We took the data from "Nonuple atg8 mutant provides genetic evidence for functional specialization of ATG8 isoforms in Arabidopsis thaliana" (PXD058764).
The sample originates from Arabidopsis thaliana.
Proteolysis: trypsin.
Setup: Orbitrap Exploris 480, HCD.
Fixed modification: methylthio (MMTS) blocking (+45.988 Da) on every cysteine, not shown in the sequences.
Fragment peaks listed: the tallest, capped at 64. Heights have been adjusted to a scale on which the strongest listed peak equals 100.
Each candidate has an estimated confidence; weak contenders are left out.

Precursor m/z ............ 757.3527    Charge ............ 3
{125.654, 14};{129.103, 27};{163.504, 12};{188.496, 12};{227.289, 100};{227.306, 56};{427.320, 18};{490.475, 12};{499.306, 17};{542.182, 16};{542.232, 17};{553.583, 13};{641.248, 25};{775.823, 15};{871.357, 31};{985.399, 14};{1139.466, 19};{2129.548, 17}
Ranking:
1. KIWAFGPETTGPNMVVDMCK	good, 90%
PTMs: only the fixed ones
Calculated monoisotopic mass: 2269.0404 Da
Explained intensity: 38%
Source protein: Elongation factor 2 (LOS1, Q9ASR1)
Residues: 633-652
Taxon: Arabidopsis thaliana
Neutral mass: 2269.036 Da
Residues the ladder does not order: K1-A4, F5-T10, G11-P12, M14-V15, D17-K20
Fragment matches: 129.103 (y1-H2O+); 499.306 (b4+); 542.182 (y4+); 641.248 (y5+); 775.823 (y14-NH3++); 871.357 (y7+); 985.399 (y8+); 1139.466 (y10+)